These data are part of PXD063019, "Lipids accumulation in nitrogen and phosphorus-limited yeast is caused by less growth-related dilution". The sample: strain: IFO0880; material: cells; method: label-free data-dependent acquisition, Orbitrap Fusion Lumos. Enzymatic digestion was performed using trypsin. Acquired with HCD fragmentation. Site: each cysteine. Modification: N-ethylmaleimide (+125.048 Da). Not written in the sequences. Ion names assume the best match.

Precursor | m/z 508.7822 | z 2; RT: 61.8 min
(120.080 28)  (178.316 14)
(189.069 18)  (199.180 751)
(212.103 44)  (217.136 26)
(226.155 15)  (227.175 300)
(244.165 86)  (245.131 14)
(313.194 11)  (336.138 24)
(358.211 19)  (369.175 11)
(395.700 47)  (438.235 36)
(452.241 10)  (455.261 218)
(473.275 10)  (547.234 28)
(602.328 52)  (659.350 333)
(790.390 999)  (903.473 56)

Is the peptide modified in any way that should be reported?
No modifications to list.

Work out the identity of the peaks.
244.165 = y2, 455.261 = y4, 602.328 = y5, 790.390 = y7, 395.700 = y7++, 903.473 = y8, 452.241 = y8++, 227.175 = b2, 226.155 = y2-H2O, 438.235 = y4-NH3, 199.180 = a2, 189.069 = MG internal, 212.103 = PN internal, 217.136 = IM-CO internal, 245.131 = IM internal, 336.138 = MGF internal, 120.080 = immonium F

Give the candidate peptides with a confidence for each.
#1 LIMGFPNPK (0.99)

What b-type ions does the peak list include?
b2.

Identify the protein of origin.
Transcriptional regulator Medusa (Rt10032_c21g6534, A0A511KQ76, Rhodotorula toruloides), residues 605 to 613 (shared; other genes: 3).